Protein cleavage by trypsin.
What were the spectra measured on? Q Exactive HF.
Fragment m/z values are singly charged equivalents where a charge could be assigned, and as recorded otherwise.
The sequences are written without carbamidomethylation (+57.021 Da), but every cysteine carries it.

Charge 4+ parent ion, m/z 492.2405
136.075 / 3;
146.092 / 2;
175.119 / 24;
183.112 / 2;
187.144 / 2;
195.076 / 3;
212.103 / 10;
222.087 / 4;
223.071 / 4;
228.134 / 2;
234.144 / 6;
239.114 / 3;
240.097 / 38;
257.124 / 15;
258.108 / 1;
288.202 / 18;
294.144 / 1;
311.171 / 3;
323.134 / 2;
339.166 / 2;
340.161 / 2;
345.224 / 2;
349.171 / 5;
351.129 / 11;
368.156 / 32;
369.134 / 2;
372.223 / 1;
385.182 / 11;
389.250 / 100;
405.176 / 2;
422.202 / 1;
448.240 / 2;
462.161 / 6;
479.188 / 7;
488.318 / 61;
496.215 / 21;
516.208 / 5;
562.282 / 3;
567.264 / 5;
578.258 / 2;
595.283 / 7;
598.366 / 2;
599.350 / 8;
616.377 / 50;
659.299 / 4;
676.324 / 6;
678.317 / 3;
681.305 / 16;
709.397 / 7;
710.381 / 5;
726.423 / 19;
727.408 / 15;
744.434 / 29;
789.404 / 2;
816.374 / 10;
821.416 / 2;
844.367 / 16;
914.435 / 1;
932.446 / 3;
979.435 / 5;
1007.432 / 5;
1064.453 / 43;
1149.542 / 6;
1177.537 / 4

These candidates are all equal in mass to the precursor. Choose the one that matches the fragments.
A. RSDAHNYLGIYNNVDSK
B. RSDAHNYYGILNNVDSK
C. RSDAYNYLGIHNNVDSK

Answer: B
Matched b and y ions stand at 8 for A, 12 for B and 5 for C.

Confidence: firm
Peak identities: 136.075 Y immonium; 234.144 y2+; 349.171 y3+; 448.240 y4+; 562.282 y5+; 567.264 b5+; 659.299 y6-NH3+; 676.324 y6+; 681.305 b6+; 789.404 y7+; 816.374 a7+; 844.367 b7+; 979.435 a8+; 1007.432 b8+; 1064.453 b9+; 1149.542 a10+; 1177.537 b10+